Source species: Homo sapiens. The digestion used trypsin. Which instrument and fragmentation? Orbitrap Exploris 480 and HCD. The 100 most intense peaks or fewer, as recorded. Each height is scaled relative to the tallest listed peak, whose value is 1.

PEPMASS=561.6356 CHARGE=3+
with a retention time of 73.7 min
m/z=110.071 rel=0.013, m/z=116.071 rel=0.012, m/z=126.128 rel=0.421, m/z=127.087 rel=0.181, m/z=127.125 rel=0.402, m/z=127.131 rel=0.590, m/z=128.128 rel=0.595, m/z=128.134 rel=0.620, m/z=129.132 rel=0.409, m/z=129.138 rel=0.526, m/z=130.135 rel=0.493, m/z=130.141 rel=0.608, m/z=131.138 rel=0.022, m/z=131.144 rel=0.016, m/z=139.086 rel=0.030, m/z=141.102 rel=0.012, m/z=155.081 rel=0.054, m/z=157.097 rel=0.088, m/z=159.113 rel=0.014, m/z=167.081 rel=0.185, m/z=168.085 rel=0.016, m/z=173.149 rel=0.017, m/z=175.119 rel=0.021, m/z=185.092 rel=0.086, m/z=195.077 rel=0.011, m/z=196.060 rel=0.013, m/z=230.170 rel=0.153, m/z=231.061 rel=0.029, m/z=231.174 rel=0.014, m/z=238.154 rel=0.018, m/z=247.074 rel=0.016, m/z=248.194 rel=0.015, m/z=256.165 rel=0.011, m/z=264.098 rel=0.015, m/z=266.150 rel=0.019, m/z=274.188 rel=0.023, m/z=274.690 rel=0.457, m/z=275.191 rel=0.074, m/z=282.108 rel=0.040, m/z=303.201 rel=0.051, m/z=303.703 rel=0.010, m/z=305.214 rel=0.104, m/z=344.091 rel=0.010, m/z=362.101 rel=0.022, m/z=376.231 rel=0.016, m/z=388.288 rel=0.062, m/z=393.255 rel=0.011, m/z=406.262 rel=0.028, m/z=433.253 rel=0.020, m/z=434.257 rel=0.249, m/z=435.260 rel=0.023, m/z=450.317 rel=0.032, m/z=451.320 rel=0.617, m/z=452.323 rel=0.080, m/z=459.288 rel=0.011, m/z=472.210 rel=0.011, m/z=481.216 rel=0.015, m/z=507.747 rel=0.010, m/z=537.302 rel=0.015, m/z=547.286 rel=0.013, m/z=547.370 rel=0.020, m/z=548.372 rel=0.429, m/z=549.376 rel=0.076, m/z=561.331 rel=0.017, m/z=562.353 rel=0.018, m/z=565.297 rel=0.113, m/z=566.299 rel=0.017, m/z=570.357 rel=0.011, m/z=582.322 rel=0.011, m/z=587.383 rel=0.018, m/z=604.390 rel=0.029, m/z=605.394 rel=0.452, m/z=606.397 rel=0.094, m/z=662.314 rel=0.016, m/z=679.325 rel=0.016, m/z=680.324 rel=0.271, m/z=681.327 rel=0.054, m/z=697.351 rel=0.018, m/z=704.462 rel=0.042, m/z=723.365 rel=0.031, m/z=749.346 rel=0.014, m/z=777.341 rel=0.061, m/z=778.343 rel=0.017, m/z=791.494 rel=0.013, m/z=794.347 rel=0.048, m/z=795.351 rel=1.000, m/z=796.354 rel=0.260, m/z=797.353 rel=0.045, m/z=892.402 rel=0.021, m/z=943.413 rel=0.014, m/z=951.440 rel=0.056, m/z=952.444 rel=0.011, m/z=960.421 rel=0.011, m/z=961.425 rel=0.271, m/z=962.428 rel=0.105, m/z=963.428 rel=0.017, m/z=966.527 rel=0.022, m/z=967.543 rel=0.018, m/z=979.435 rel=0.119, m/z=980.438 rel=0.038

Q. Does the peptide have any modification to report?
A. Yes, as follows: a TMTpro tag on the N-terminus and a TMTpro tag on K10.

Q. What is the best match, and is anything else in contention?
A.
1. (tmtpro)-EMDDPSVGPK(tmtpro) 99%

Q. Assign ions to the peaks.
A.
126.13 reporter
127.09 int. GP-CO
127.13 reporter
127.13 reporter
128.13 reporter
128.13 reporter
129.13 reporter
129.14 reporter
130.14 reporter
130.14 reporter
131.14 reporter
131.14 reporter
155.08 int. GP
157.10 int. VG
167.08 int. PS-H2O
168.09 int. PS-H2O 13C
185.09 int. PS
231.06 int. DD
247.07 int. MD
274.69 y2++
275.19 y2++ 13C
303.20 y3++
303.70 y3++ 13C
305.21 intact tag
362.10 int. MDD
406.26 a1+
434.26 b1+
435.26 b1+ 13C
451.32 y1+
452.32 y1+ 13C
537.30 a2+
547.29 b2-H2O+
548.37 y2+
549.38 y2+ 13C
565.30 b2+
566.30 b2+ 13C
587.38 y3-H2O+
605.39 y3+
606.40 y3+ 13C
662.31 b3-H2O+
680.32 b3+
681.33 b3+ 13C
704.46 y4+
777.34 b4-H2O+
778.34 b4-H2O+ 13C
791.49 y5+
795.35 b4+
796.35 b4+ 13C
797.35 b4+ 13C2
892.40 b5+
951.44 a6+
952.44 a6+ 13C
961.43 b6-H2O+
962.43 b6-H2O+ 13C
963.43 b6-H2O+ 13C2
979.44 b6+
980.44 b6+ 13C